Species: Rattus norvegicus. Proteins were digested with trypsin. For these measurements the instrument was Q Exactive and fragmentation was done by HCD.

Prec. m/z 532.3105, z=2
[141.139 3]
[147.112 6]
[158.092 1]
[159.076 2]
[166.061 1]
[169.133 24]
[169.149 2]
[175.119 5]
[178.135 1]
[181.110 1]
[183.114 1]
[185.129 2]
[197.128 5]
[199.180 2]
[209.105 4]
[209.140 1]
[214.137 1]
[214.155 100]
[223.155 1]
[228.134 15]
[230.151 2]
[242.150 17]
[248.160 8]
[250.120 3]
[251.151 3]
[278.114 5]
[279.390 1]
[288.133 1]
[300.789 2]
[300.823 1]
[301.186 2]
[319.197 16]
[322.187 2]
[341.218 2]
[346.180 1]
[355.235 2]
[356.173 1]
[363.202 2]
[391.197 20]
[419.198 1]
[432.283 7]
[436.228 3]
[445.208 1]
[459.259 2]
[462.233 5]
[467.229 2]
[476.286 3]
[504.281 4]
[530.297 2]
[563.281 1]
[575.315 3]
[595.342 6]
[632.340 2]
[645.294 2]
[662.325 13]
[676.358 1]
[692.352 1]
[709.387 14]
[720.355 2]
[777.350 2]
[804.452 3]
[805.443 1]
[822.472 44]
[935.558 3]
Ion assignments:
y1	147.112
internal IA	185.129
a2	214.155
internal LN	228.134
y2-H2O	230.151
b2	242.150
y2	248.160
internal NY-CO	250.120
internal NY	278.114
y3-H2O	301.186
y3	319.197
internal ILN	341.218
b3	355.235
internal LNY	391.197
y4	432.283
internal NYIA	462.233
internal ILNY	504.281
y5	595.342
b5	632.340
y6	709.387
y7-NH3	805.443
y7	822.472
y8	935.558
Best match: [Carbamidomethyl]-AILNYIATK - leaning, 80%